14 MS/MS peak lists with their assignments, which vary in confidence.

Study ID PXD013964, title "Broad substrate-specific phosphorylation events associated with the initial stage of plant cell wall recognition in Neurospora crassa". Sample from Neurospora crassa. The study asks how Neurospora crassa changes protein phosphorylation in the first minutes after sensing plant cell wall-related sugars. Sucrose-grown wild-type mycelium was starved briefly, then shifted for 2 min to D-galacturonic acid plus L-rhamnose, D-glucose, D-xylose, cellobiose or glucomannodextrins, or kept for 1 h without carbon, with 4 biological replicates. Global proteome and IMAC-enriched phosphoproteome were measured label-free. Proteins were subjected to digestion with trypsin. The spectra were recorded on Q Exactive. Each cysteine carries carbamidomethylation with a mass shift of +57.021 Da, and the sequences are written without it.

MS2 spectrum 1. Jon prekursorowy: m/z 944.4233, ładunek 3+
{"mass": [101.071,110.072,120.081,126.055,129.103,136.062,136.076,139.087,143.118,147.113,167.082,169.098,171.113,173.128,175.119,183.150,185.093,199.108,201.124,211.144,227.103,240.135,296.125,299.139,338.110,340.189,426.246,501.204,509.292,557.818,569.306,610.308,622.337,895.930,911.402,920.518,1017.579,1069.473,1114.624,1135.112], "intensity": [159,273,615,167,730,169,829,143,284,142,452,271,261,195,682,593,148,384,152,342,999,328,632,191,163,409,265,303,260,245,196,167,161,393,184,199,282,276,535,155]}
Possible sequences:
#1 KSGEGKPISIYY[Phospho]GSNTGTCETFAQR (15%)
#2 KSGEGKPISIY[Phospho]YGSNTGTCETFAQR (10%)
#3 KS[Phospho]GEGKPISIYYGSNTGTCETFAQR (10%)
#4 KSGEGKPISIYYGSNT[Phospho]GTCETFAQR (10%)
Explained peaks under the best match: Imm-Q 101.071; Imm-F 120.081; Imm-Y 136.076; y1 175.119; b2-NH3 199.108; b6-H2O 569.306; y5 622.337; y7 911.402; y9 1069.473

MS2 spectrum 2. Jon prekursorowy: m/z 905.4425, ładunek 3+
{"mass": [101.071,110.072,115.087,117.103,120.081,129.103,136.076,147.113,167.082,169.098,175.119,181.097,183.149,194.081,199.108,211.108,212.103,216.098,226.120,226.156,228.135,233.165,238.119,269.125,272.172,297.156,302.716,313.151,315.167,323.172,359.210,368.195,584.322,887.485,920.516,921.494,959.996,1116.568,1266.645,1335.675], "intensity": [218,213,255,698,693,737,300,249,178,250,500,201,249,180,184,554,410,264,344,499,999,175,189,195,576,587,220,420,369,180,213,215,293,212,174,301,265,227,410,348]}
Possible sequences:
#1 VQSAPNTPGFGPKS[Phospho]PTFSQYALSPR (85%)
Explained peaks: Imm-Q 101.071; Imm-F 120.081; Imm-Y 136.076; AP internal 169.098; y1 175.119; TP-H2O internal 181.097; TP internal 199.108; b2-NH3 211.108; PN internal 212.103; QS internal 216.098; PK internal 226.156; b2 228.135; y2 272.172; b3-H2O 297.156; PNT internal 313.151; b3 315.167; y3 359.210; b4-H2O 368.195; PGFGPK internal 584.322; y18-H3PO4++ 959.996; y11 1266.645; y12-H3PO4 1335.675

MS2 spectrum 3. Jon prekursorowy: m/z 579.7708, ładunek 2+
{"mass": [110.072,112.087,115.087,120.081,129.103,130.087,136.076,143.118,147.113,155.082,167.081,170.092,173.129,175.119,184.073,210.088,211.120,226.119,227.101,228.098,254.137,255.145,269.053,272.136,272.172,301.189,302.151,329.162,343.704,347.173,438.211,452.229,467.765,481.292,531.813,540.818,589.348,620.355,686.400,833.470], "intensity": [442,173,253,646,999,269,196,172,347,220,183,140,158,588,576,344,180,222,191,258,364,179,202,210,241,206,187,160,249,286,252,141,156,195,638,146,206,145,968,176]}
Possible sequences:
#1 ST[Phospho]GFPGFIPR (55%)
#2 S[Phospho]TGFPGFIPR (45%)
Explained peaks under the best match: Imm-R-NH3 112.087; Imm-F 120.081; y1 175.119; b3-H3PO4 228.098; y2-NH3 255.145; b2 269.053; y2 272.172; GFP internal 302.151; y6++ 343.704; y5 589.348; y6 686.400; y7 833.470

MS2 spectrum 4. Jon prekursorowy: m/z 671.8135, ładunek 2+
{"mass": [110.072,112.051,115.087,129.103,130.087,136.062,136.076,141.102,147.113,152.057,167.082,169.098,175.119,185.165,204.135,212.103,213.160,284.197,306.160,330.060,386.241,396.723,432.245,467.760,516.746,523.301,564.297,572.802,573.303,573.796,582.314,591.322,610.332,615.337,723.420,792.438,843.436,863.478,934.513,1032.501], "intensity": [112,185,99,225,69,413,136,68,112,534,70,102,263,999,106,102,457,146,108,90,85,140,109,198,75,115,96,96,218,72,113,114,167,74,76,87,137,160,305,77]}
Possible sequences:
#1 VIAAS[Phospho]ISHS[Phospho]LGK (95%)
#2 VIAAS[Phospho]IS[Phospho]HSLGK (5%)
Explained peaks under the best match: Imm-H 110.072; y1-H2O 129.103; y1-NH3 130.087; y1 147.113; a2 185.165; y2 204.135; b2 213.160; b3 284.197; y4-H3PO4 386.241; y10-H3PO4++ 516.746; y5-H3PO4 523.301; y6-H3PO4 610.332; y7-H3PO4 723.420; y10-H3PO4 1032.501

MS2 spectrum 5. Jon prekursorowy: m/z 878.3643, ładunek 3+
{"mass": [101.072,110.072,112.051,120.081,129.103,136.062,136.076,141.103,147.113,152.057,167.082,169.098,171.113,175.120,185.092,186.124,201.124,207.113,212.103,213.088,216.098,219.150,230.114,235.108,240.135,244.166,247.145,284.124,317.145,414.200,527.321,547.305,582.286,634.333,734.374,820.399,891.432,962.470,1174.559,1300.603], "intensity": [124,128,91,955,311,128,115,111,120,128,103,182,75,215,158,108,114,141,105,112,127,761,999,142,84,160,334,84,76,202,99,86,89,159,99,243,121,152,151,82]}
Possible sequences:
#1 FVAGDDNEDGSKGS[Phospho]PDAAGESGPFAR (85%)
Explained peaks: Imm-F 120.081; VA internal 171.113; y1 175.120; PD-CO internal 185.092; KG internal 186.124; PD internal 213.088; a2 219.150; b2 247.145; PDA internal 284.124; y5 547.305; y6 634.333; y8 820.399; y9 891.432; y10 962.470; y12 1174.559; y14-H3PO4 1300.603

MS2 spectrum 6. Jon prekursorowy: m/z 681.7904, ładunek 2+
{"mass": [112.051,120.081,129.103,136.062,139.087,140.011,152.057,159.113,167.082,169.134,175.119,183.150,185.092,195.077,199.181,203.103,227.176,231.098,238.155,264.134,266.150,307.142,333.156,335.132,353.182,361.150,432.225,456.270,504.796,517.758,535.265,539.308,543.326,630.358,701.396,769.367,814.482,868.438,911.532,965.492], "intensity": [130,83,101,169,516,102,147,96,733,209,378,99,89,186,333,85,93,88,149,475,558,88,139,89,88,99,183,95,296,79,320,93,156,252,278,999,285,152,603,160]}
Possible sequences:
#1 ETS[Phospho]PVSFGMTAR (99%)
Explained peaks: Imm-F 120.081; y1 175.119; a2 203.103; b2 231.098; y6-NH3++ 333.156; y10-H3PO4++ 517.758; y5 535.265; y7 769.367; y8 868.438; y9 965.492

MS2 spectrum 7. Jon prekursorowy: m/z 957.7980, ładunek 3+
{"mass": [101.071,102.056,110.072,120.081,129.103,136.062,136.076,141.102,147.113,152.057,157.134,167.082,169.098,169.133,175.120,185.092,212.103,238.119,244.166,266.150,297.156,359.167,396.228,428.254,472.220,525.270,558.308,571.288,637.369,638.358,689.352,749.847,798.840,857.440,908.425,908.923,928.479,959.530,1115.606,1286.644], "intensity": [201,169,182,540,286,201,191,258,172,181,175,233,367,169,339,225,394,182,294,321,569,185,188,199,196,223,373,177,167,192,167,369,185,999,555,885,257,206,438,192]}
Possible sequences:
#1 ISPAQVELPASPVES[Phospho]PNFAPASSSPSPK (55%)
#2 ISPAQVELPAS[Phospho]PVESPNFAPASSSPSPK (20%)
#3 IS[Phospho]PAQVELPASPVESPNFAPASSSPSPK (15%)
Explained peaks under the best match: Imm-Q 101.071; Imm-E 102.056; Imm-F 120.081; y1-H2O 129.103; y1 147.113; y2 244.166; PAQ internal 297.156; PAQV internal 396.228; y4 428.254; PAQVE internal 525.270; PAQVEL internal 638.358; y7 689.352; y9 857.440; y10 928.479; y13 1286.644

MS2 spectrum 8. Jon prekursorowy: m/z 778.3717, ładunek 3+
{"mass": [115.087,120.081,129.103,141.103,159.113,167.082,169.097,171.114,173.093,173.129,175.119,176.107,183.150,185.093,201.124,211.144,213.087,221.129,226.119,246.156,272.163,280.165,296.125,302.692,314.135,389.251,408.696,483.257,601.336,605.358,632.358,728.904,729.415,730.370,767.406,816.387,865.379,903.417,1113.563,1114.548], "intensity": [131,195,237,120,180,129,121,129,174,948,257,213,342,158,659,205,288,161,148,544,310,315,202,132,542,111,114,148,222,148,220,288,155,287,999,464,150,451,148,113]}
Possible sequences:
#1 SIATPLSANPTS[Phospho]PISPTQEDAR (55%)
#2 SIAT[Phospho]PLSANPTSPISPTQEDAR (15%)
#3 SIATPLSANPT[Phospho]SPISPTQEDAR (10%)
#4 SIATPLS[Phospho]ANPTSPISPTQEDAR (10%)
Explained peaks under the best match: a2 173.129; y1 175.119; b2 201.124; y2 246.156; b3 272.163; y7++ 408.696; PLSAN internal 483.257; y7 816.387; y8 903.417; y10 1113.563

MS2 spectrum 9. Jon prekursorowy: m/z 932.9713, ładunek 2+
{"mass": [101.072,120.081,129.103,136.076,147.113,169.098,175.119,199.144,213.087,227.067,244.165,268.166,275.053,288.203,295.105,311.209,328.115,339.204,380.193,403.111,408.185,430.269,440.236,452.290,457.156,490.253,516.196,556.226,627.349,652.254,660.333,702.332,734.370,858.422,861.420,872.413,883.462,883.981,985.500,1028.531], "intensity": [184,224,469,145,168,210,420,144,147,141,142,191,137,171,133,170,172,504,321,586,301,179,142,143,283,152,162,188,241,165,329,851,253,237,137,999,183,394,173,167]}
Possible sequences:
#1 VVS[Phospho]AISSIAVGVPDDEVK (55%)
#2 VVSAIS[Phospho]SIAVGVPDDEVK (25%)
#3 VVSAISS[Phospho]IAVGVPDDEVK (15%)
Explained peaks under the best match: y1-H2O 129.103; y1 147.113; b2 199.144; b3-H3PO4 268.166; PDD internal 328.115; b4-H3PO4 339.204; b5-H3PO4 452.290; PDDE internal 457.156; y4 490.253; PDDEV internal 556.226; y6 702.332; y8 858.422; precursor-H3PO4++ 883.981; y10 1028.531

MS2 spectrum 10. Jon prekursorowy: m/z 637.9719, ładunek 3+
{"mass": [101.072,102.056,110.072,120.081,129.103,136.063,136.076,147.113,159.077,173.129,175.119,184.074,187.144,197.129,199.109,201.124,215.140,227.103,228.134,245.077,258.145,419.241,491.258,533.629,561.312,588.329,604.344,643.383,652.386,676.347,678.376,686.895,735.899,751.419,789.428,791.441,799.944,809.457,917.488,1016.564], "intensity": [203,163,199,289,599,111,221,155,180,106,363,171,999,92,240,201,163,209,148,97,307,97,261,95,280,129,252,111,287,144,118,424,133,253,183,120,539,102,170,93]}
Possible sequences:
#1 [Acetyl]-SGKLDQS[Phospho]LDEILSTQR (55%)
#2 [Acetyl]-S[Phospho]GKLDQSLDEILSTQR (5%)
Explained peaks under the best match: Imm-Q 101.072; a1 102.056; a2 159.077; y1 175.119; y4 491.258; y5 604.344

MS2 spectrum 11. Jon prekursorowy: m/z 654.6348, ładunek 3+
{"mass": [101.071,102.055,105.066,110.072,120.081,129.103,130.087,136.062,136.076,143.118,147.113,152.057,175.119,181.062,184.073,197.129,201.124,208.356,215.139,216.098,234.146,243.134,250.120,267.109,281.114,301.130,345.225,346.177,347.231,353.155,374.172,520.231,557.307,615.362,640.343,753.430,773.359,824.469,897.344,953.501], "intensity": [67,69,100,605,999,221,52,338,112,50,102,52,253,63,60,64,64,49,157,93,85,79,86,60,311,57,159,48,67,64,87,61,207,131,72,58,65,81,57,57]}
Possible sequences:
#1 SQHYSAVHEAIT[Phospho]PDVAR via the M+1 peak (90%)
Explained peaks: Imm-Q 101.071; Imm-E 102.055; Imm-H 110.072; Imm-Y 136.076; y1 175.119; b2 216.098; y3 345.225; b3 353.155; b9++ 520.231; y5 557.307; y6-H3PO4 640.343; y7-H3PO4 753.430; b7 773.359; y8-H3PO4 824.469; y9-H3PO4 953.501

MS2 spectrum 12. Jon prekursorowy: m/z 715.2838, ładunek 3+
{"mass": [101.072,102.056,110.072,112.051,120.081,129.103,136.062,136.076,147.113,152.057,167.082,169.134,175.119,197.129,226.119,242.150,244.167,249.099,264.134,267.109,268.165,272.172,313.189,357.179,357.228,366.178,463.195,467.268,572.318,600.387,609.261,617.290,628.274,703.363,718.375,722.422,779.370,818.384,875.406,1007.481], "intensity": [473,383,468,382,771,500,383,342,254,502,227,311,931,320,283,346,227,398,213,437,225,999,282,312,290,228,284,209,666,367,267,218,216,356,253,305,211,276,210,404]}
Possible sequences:
#1 EHVDFEQNNDDMSQIS[Phospho]R (60%)
#2 EHVDFEQNNDDMS[Phospho]QISR (40%)
Explained peaks under the best match: Imm-Q 101.072; a1 102.056; Imm-H 110.072; Imm-F 120.081; y1 175.119; b2-H2O 249.099; b2 267.109; y3-H3PO4 357.228; b3 366.178; b4-H2O 463.195; y5-H3PO4 572.318; b5 628.274; y6-H3PO4 703.363; y7-H3PO4 818.384

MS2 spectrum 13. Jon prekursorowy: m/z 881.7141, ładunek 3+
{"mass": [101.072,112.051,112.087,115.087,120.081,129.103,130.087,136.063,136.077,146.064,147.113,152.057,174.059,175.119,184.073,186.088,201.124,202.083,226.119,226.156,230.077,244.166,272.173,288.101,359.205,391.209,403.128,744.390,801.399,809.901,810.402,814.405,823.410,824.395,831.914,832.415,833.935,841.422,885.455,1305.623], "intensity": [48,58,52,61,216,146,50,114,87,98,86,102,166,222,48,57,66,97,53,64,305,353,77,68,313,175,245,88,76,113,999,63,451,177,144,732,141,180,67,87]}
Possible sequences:
#1 [Acetyl]-MNDISDNSSNSLANGGT[Phospho]VANSDIPK (55%)
#2 [Acetyl]-MNDISDNSSNS[Phospho]LANGGTVANSDIPK (10%)
#3 [Acetyl]-MNDIS[Phospho]DNSSNSLANGGTVANSDIPK (10%)
#4 [Acetyl]-MNDISDNSSNSLANGGTVANS[Phospho]DIPK (5%)
Explained peaks under the best match: y1-H2O 129.103; y1-NH3 130.087; a1 146.064; y1 147.113; b1 174.059; y2-H2O 226.156; y2 244.166; b2 288.101; b3 403.128; y7 744.390

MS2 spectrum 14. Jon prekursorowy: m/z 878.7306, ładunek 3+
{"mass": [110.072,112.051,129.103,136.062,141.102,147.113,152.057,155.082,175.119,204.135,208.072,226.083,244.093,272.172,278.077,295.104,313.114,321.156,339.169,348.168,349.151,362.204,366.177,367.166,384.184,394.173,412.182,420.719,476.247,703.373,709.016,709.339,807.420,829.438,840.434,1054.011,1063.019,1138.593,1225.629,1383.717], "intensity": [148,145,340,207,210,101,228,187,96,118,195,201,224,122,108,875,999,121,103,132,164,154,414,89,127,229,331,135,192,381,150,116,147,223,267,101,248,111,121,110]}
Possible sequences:
#1 ENS[Phospho]VPGPSSSSAASASGGAIHGAVNGTGK (30%)
#2 ENSVPGPS[Phospho]SSSAASASGGAIHGAVNGTGK (15%)
#3 ENSVPGPSSSS[Phospho]AASASGGAIHGAVNGTGK (15%)
#4 ENSVPGPSS[Phospho]SSAASASGGAIHGAVNGTGK (15%)
Explained peaks under the best match: Imm-H 110.072; y1-H2O 129.103; y1 147.113; PG internal 155.082; y2 204.135; b2-H2O 226.083; b2 244.093; b3-H3PO4 313.114; PGPS internal 339.169; y4 362.204; b4-H3PO4 412.182; y9++ 420.719; y5 476.247; y8 703.373; y9 840.434; y25-H2O++ 1054.011; y25++ 1063.019; y13 1138.593; y14 1225.629